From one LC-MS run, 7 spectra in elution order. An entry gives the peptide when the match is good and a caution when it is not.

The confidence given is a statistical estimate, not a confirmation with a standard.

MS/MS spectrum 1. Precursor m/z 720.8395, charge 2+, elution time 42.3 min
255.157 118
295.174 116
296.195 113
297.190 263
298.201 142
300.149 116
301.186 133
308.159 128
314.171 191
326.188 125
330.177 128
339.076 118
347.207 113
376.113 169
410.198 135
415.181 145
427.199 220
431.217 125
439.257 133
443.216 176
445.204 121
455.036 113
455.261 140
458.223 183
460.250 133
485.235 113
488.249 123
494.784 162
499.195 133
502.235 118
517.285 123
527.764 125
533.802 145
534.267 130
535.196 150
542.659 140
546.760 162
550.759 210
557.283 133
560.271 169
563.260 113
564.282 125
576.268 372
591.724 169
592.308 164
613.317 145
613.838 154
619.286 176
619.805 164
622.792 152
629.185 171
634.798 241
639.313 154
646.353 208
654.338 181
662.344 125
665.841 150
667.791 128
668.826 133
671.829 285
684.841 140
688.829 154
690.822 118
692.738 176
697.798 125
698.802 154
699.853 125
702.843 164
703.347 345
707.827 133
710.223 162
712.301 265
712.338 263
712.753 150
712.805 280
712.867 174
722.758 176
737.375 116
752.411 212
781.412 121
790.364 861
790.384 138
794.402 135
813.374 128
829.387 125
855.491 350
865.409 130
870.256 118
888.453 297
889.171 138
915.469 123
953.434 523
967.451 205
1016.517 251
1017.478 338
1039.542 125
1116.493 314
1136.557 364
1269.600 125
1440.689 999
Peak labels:
790.364,y7
953.434,y8
576.268,y5
1116.493,y9
712.338,precursor-NH3^2
634.798,y11-H2O^2
865.409,b8
330.177,y3-NH3
1269.600,y11-NH3
488.249,b5
347.207,y3
Interpretation: GPGLYYVDDNATR
Certainty: 90%
Alternative assignments: nothing close

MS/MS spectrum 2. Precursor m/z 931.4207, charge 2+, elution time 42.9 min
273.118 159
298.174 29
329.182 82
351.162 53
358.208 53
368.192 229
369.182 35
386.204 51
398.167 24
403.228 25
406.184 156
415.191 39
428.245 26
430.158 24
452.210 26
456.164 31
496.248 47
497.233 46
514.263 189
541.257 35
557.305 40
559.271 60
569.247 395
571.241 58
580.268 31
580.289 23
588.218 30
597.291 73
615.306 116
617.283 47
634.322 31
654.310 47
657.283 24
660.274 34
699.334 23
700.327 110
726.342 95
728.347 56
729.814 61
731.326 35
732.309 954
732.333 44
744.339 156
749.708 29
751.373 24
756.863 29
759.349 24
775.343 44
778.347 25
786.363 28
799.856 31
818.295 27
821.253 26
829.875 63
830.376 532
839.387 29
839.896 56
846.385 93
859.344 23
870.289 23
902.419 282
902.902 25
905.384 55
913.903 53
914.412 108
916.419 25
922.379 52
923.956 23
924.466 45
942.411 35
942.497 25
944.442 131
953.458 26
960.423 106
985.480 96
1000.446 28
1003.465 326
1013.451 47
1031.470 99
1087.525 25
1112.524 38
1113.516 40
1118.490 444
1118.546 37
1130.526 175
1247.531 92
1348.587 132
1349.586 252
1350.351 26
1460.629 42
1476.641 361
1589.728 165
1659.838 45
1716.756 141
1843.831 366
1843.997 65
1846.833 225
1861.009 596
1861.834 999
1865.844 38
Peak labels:
1861.834,precursor
732.309,y5
830.376,y14-NH3^2
1118.490,y9
569.247,y4
1476.641,y12
1003.465,y8
902.419,y7
368.192,b4-H2O
514.263,b5
1130.526,b11
1589.728,y13
273.118,b3
744.339,b7
406.184,y3
1348.587,y11
615.306,b6
960.423,b9
1031.470,b10
726.342,b7-H2O
1247.531,y10
329.182,internal-QSL
597.291,b6-H2O
829.875,y14-H2O^2
729.814,y12-H2O^2
358.208,a4
386.204,b4
496.248,b5-H2O
1013.451,b10-H2O
497.233,b5-NH3
1113.516,b11-NH3
1112.524,b11-H2O
369.182,b4-NH3
942.411,b9-H2O
786.363,y13-H2O^2
902.902,y15^2
Interpretation: GQSLQTEDTAVYYC(cam)AR
Certainty: 99%
Alternative assignments: nothing close

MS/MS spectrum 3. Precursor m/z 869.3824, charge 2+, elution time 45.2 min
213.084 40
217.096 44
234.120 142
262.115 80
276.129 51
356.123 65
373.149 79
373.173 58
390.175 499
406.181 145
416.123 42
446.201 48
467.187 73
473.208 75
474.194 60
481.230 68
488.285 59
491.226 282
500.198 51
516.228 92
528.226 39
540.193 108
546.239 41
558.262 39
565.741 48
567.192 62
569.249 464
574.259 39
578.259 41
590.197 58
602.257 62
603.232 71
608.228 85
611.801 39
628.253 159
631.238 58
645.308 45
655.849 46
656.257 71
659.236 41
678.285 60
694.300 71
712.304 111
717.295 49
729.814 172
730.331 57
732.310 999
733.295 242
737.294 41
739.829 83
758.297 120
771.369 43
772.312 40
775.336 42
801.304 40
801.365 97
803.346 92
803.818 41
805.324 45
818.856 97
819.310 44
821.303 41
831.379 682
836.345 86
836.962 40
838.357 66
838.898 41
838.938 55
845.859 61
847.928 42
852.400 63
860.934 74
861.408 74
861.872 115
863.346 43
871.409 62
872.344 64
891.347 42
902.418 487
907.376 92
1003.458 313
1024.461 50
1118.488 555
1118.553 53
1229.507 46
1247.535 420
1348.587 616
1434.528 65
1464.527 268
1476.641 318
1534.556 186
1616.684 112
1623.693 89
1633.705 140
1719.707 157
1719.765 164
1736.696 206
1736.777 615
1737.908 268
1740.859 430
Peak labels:
732.310,y5
831.379,y6
1348.587,y11
1118.488,y9
390.175,b3
902.418,y7
569.249,y4
1247.535,y10
1476.641,y12
1003.458,y8
491.226,b4
729.814,y12-H2O^2
406.181,y3
234.120,a2
803.346,y13-H2O^2
907.376,b8
1623.693,y13
836.345,b7
262.115,b2
373.149,b3-NH3
473.208,b4-H2O
603.232,b5-NH3
602.257,b5-H2O
474.194,b4-NH3
717.295,b6-H2O
1229.507,y10-H2O
819.310,b7-NH3
Interpretation: NFQTEDTAVYYC(cam)AR
Certainty: 99%
Alternative assignments: nothing close

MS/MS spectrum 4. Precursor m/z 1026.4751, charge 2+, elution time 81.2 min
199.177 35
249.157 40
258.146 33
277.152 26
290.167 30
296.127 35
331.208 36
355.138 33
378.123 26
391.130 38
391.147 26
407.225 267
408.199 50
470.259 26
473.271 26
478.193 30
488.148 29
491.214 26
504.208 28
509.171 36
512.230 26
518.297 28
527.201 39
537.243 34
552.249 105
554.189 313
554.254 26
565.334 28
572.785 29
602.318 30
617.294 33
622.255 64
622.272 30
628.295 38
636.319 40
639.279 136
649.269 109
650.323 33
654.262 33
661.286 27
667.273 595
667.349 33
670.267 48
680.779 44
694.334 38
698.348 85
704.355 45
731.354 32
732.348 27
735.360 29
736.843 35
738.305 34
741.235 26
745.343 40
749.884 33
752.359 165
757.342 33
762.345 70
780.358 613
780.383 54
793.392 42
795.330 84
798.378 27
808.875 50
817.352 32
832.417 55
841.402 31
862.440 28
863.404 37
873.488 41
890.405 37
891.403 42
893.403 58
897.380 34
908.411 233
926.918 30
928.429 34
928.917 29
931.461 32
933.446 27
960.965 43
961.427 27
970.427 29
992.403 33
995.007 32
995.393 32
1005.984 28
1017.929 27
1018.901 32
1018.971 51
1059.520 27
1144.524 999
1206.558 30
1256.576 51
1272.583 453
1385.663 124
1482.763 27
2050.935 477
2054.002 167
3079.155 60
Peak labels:
1144.524,y9
780.358,b7
667.273,b6
1272.583,y10
554.189,b5
407.225,y3
908.411,b8
752.359,a7
639.279,a6
1385.663,y11
649.269,b6-H2O
698.348,y5
762.345,b7-H2O
891.403,b8-NH3
249.157,internal-YL-CO
391.130,b4
890.405,b8-H2O
738.305,internal-PDSFYQ
749.884,y12^2
518.297,internal-YLIQ
277.152,internal-YL
Interpretation: DSGMYLIQPDSFYQPYK
Certainty: 90%
Alternative assignments: nothing close

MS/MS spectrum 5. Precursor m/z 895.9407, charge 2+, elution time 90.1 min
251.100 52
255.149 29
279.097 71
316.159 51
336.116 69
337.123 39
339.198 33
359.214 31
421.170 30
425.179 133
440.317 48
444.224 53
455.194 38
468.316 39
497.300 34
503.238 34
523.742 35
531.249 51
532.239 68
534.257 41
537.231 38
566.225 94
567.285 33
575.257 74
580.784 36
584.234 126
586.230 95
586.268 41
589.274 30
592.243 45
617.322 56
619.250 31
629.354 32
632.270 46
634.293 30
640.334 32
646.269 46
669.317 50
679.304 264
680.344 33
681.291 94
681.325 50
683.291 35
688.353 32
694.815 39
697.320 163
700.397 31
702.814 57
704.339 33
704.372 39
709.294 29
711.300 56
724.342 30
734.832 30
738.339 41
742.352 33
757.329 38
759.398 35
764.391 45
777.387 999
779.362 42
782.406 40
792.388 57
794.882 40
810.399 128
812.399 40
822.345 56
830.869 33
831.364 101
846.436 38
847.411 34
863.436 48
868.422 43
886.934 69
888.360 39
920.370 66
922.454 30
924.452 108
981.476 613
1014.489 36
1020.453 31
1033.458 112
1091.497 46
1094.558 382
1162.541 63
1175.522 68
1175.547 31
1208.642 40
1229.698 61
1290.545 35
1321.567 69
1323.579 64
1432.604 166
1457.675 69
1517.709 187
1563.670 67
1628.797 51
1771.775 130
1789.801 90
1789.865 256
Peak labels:
777.387,y7
981.476,y9
1094.558,y10
679.304,b6-H2O
697.320,b6
810.399,b7
584.234,b5
924.452,y8
566.225,b5-H2O
279.097,b2
886.934,precursor-H2O^2
336.116,b3
792.388,b7-H2O
251.100,a2
782.406,a7
1014.489,b9
680.344,y6
Interpretation: DYGFTILGFPSNQFGK
Certainty: 99%
Alternative assignments: nothing close

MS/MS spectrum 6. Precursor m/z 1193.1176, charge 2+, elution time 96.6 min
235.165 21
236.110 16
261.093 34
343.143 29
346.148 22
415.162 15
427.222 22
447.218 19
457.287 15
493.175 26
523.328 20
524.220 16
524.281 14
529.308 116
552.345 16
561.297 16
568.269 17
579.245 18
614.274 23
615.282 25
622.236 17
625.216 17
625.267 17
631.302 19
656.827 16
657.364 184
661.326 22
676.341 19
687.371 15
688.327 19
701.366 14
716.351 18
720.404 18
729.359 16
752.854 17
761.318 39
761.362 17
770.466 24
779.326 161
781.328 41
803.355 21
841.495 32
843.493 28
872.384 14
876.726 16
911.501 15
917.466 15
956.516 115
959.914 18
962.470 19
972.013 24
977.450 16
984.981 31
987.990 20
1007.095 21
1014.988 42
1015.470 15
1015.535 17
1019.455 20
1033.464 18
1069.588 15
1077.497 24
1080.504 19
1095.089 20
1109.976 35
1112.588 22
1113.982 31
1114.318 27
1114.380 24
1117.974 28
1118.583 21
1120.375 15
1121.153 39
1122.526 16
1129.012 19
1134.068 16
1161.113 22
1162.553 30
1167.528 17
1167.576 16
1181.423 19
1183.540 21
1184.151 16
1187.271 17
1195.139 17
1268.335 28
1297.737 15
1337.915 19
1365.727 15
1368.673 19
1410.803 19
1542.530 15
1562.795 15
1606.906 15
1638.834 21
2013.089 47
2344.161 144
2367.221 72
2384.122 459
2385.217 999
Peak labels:
657.364,y6
779.326,b8
529.308,y5
956.516,y9
2013.089,y19
761.318,b8-H2O
841.495,y8
770.466,y7
614.274,b7-H2O
1410.803,y13
1606.906,y15
1365.727,b14-CH4SO
1069.588,y10
Interpretation: DGSIATSM(ox)PVLDLIDAIQPGSIR
Certainty: 60%
Alternative assignments: DGSISTSMPVLDLIDAIQPGSIR (25%)
The fragments do not clearly separate these candidates.

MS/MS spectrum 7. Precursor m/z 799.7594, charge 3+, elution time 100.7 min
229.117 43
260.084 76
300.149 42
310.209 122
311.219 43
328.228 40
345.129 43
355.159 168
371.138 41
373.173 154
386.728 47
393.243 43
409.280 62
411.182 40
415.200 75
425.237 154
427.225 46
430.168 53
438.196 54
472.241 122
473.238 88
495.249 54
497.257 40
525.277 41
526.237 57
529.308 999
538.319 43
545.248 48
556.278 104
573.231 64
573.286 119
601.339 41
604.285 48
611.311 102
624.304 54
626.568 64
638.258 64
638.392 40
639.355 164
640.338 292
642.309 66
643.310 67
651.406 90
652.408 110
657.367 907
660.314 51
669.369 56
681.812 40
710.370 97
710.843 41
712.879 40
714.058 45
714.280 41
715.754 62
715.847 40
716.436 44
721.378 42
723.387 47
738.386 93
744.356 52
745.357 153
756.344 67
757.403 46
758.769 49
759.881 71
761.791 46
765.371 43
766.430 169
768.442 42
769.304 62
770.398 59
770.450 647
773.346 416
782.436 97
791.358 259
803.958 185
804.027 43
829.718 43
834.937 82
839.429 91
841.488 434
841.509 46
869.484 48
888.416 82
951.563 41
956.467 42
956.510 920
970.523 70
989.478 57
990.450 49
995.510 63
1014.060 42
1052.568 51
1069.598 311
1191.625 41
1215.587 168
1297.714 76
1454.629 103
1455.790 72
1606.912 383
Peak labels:
529.308,y5
956.510,y9
657.367,y6
770.450,y7
841.488,y8
773.346,b8-H2O
1606.912,y15
1069.598,y10
640.338,y6-NH3
791.358,b8
803.958,y15^2
355.159,b4-H2O
1215.587,b12
639.355,y6-H2O
373.173,b4
425.237,internal-PVLD
472.241,b5
573.286,b6
651.406,internal-PVLDLI
888.416,b9
260.084,b3
1297.714,y12
415.200,internal-SMPV
642.309,b7-H2O
660.314,b7
1052.568,y10-NH3
869.484,y16^2
229.117,internal-LD
538.319,internal-PVLDL
Interpretation: DGSIVTSMPVLDLIDAIQPGSIR
Certainty: 99%
Alternative assignments: nothing close

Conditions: Proteins were cut into peptides with trypsin. The spectra were recorded on timsTOF Pro.